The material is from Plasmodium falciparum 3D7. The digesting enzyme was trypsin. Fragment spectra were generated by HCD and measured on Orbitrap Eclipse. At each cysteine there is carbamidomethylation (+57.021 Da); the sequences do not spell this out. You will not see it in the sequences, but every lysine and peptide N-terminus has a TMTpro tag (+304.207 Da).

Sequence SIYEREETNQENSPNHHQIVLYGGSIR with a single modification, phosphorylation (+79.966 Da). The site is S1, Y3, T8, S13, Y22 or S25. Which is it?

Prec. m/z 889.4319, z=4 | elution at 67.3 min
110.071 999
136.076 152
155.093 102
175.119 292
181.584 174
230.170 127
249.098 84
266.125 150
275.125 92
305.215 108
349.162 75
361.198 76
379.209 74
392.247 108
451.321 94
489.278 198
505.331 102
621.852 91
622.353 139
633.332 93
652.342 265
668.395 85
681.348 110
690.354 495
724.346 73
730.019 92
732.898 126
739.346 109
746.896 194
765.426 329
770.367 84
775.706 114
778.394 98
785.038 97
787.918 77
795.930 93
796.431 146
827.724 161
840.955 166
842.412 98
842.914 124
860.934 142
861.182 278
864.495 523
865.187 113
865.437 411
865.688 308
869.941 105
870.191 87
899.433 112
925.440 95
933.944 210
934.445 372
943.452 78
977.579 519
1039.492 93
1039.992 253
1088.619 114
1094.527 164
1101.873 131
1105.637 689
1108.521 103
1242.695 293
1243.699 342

The answer is S13, corresponding to SIYEREETNQENS[Phospho]PNHHQIVLYGGSIR. S13 fits b11^2+ at 842.412 and b12^2+ at 899.433; the alternative, T8, fails to. Modification at S13 explains y8 at 864.495, y9 at 977.579 and y10 at 1105.637; modification at Y22 does not. Ion evidence (b3 at 668.395, b11^2+ at 842.412 and b12^2+ at 899.433) fits S13, not Y3.

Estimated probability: 98%
Fragment ions: 110.07 Imm-H | 136.08 Imm-Y | 175.12 y1 | 266.13 int. HQ | 275.13 int. HH | 305.22 cleaved tag | 349.16 int. PNH | 379.21 int. HQI | 392.25 b1 | 489.28 y5 | 505.33 b2 | 621.85 y11^2+ | 622.35 y11^2+ iso1 | 652.34 y6 | 668.40 b3 | 765.43 y7 | 795.93 y14^2+ | 796.43 y14^2+ iso1 | 842.41 b11^2+ | 842.91 b11^2+ iso1 | 864.50 y8 | 899.43 b12^2+ | 933.94 b13-98^2+ | 934.45 b13-98^2+ iso1 | 977.58 y9 | 1039.49 b15-98^2+ | 1088.62 y10-17 | 1105.64 y10 | 1242.70 y11 | 1243.70 y11 iso1